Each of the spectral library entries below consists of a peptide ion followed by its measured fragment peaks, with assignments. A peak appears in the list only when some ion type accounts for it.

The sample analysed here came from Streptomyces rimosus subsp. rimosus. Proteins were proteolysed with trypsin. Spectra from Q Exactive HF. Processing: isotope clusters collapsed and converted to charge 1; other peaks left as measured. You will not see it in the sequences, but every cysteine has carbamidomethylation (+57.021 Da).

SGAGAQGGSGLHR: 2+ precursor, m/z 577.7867
mass=939.473;height=198 "y10"
mass=882.449;height=121 "y9"
mass=811.421;height=498 "y8"
mass=794.392;height=277 "y8-NH3"
mass=793.398;height=72 "y8-H2O"
mass=683.359;height=1000 "y7"
mass=626.340;height=172 "y6"
mass=482.283;height=66 "y4"
mass=454.208;height=66 "b6-H2O"
mass=406.212;height=33 "y8++"
mass=397.700;height=151 "y8-NH3++"
mass=397.205;height=87 "y8-H2O++"
mass=344.157;height=134 "b5"
mass=326.146;height=71 "b5-H2O"
mass=316.162;height=114 "a5"
mass=312.178;height=125 "y2"
mass=273.120;height=155 "b4"
mass=257.125;height=63 "int GAQ"
mass=255.110;height=76 "b4-H2O"
mass=216.098;height=140 "b3"
mass=200.103;height=83 "int AQ"
mass=186.087;height=50 "int QG"
mass=175.120;height=296 "y1"
mass=158.093;height=32 "y1-NH3"
mass=145.061;height=216 "b2"
mass=129.066;height=120 "int GA"
mass=117.066;height=30 "a2"
mass=110.072;height=184 "Imm-H"
mass=101.072;height=212 "Imm-Q"
Estimated probability: 99%

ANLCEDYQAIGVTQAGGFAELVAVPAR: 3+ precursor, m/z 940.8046
mass=1642.895;height=104 "y17"
mass=1634.754;height=39 "b15"
mass=1486.806;height=213 "y15"
mass=1385.757;height=176 "y14"
mass=1368.737;height=61 "y14-NH3"
mass=1367.751;height=37 "y14-H2O"
mass=1334.613;height=71 "b12"
mass=1317.587;height=30 "b12-NH3"
mass=1257.698;height=543 "y13"
mass=1235.537;height=104 "b11"
mass=1218.510;height=42 "b11-NH3"
mass=1186.662;height=1000 "y12"
mass=1178.516;height=181 "b10"
mass=1161.491;height=96 "b10-NH3"
mass=1129.640;height=303 "y11"
mass=1072.620;height=160 "y10"
mass=1065.429;height=307 "b9"
mass=1048.405;height=148 "b9-NH3"
mass=1047.417;height=35 "b9-H2O"
mass=977.361;height=78 "b8-NH3"
mass=925.550;height=419 "y9"
mass=866.332;height=90 "b7"
mass=854.513;height=281 "y8"
mass=849.307;height=59 "b7-NH3"
mass=725.469;height=267 "y7"
mass=703.270;height=80 "b6"
mass=612.385;height=338 "y6"
mass=588.242;height=34 "b5"
mass=518.192;height=38 "int LCED"
mass=513.317;height=418 "y5"
mass=478.195;height=31 "int DYQA"
mass=459.202;height=38 "b4"
mass=442.278;height=386 "y4"
mass=405.108;height=66 "int CED"
mass=343.210;height=922 "y3"
mass=326.183;height=99 "y3-NH3"
mass=301.152;height=40 "int TQA"
mass=299.172;height=89 "b3"
mass=258.146;height=31 "int GVT"
mass=240.135;height=45 "int GVT-H2O"
mass=230.114;height=129 "int TQ"
mass=201.087;height=30 "int AE"
Estimated probability: 99%

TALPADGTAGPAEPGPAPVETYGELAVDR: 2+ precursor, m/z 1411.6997
mass=2537.211;height=58 "y26"
mass=2096.034;height=100 "y21"
mass=1799.869;height=60 "b20"
mass=1670.839;height=1000 "b19"
mass=1652.828;height=21 "b19-H2O"
mass=1573.789;height=49 "y15"
mass=1516.771;height=87 "y14"
mass=1348.675;height=171 "y12"
mass=1152.554;height=97 "b13"
mass=1134.539;height=31 "b13-H2O"
mass=1023.509;height=60 "b12"
mass=922.464;height=38 "y8"
mass=855.421;height=24 "b10"
mass=798.402;height=18 "b9"
mass=780.388;height=19 "b9-H2O"
mass=759.400;height=43 "y7"
mass=709.352;height=25 "b8-H2O"
mass=513.233;height=40 "int PADGTA"
mass=460.247;height=29 "y4"
mass=389.213;height=23 "y3"
mass=355.160;height=16 "int GPAE"
mass=341.145;height=17 "int PADG"
mass=290.145;height=37 "y2"
mass=284.124;height=71 "int PAD"
Estimated probability: 99%